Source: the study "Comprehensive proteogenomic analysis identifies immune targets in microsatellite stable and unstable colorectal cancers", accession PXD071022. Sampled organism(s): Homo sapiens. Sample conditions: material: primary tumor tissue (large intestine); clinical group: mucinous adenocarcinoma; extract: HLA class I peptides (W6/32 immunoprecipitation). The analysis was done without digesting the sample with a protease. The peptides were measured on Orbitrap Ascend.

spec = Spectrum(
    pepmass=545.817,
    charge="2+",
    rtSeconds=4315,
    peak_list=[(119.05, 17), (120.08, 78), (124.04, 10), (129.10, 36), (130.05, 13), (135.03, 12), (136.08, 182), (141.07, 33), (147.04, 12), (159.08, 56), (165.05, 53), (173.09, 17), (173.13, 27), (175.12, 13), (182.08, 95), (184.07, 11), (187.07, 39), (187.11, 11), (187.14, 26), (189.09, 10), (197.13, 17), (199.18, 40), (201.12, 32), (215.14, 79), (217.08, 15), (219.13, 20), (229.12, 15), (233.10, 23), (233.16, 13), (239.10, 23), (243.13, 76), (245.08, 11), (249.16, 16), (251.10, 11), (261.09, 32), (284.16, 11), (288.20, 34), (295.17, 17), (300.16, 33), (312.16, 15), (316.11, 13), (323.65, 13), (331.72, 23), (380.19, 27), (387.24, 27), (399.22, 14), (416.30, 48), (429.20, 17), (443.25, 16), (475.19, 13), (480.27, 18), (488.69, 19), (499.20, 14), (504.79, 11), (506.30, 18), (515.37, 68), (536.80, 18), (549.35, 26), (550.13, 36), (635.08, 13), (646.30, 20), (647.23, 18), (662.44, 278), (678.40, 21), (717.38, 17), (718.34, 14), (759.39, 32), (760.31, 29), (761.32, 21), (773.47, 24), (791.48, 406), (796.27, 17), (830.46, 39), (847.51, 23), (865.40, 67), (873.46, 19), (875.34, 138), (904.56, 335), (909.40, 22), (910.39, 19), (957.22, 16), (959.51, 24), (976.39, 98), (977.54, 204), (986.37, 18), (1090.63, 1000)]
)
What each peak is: Imm-F = 120.08, a2 = 159.08, b2 = 187.07, y2 = 288.20, b3 = 300.16, y5(2+) = 331.72, y6-H2O(2+) = 387.24, y3 = 416.30, b4 = 429.20, b8(2+) = 480.27, y4 = 515.37, y5 = 662.44, y6-H2O = 773.47, y6 = 791.48, y7 = 904.56, precursor = 1090.63
Candidates: {"GELEFVKRI": "almost certain"}
Modifications: none
Elemental formula: C50H83N13O14
Theoretical neutral mass: 1089.6182 Da
Bonds covered: 7 of 8
Protein: RNA N(6)-adenosine-methyltransferase METTL16 (METTL16, Q86W50)
Residues: 223-231
Measured neutral mass: 1089.619 Da